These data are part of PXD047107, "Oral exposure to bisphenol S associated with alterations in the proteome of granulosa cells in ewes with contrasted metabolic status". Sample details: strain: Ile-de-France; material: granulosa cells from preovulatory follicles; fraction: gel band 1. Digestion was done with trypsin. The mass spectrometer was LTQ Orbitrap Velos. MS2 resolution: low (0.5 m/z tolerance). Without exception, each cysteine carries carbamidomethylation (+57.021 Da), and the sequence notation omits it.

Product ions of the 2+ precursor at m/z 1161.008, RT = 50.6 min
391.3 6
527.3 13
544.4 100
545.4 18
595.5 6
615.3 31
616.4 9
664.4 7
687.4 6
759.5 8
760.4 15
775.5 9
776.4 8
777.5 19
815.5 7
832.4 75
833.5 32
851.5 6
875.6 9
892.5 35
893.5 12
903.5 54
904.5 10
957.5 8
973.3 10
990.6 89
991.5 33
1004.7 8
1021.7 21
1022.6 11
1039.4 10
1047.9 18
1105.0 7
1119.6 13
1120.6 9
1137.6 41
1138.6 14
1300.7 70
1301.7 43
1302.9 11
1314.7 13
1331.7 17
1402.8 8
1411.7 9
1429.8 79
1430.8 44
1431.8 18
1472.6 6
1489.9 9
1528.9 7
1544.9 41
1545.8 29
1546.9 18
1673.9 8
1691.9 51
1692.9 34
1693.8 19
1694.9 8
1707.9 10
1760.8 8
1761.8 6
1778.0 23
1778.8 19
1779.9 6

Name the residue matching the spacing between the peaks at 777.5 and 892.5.
A difference of 115.0 is observed; it matches aspartate (D), residue mass 115.0.

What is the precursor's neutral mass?
The calculation (m/z − 1.00728) × 2 returns 2320.001 Da.

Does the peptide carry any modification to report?
No modification to report.

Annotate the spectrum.
ion	m/z
y(5)	544.4
y(6) +A	615.3
y(7) +C	775.5
y(8) +G	832.4
y(9) +A	903.5
y(10) +S	990.6
y(11) +F	1137.6
y(12) +Y	1300.7
y(13) +E	1429.8
y(14) +D	1544.9
y(15) +F	1691.9
y(18)²⁺ +NCK	1047.9
b(6)	777.5
b(7) +D	892.5
b(8) +E	1021.7
b(10) +YF	1331.7
y(5)-NH3	527.3
y(8)-NH3	815.5
y(11)-H2O	1119.6
y(13)-H2O	1411.7
b(6)-H2O	759.5
b(6)-NH3	760.4
b(7)-NH3	875.6
b(8)-NH3	1004.7
b(10)-NH3	1314.7
b(12)-NH3	1472.6
b(13)-H2O	1528.9
b(15)-NH3	1760.8
b(17)-H2O²⁺	957.5
y(5)+i	545.4
y(6)+i	616.4
y(8)+i	833.5
b(7)+i	893.5
y(9)+i	904.5
y(10)+i	991.5
b(8)+i	1022.6
y(11)+i	1138.6
y(12)+i	1301.7
y(13)+i	1430.8
y(14)+i	1545.8
y(15)+i	1692.9
b(15)-NH3+i	1761.8

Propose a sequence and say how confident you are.
INNCKFDEYFSAGCAPGSQR (0.99)

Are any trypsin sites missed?
1 altogether: after K5.

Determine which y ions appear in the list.
y5, y6, y7, y8, y9, y10, y11, y12, y13, y14, y15 and y18.

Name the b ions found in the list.
b6, b7, b8 and b10.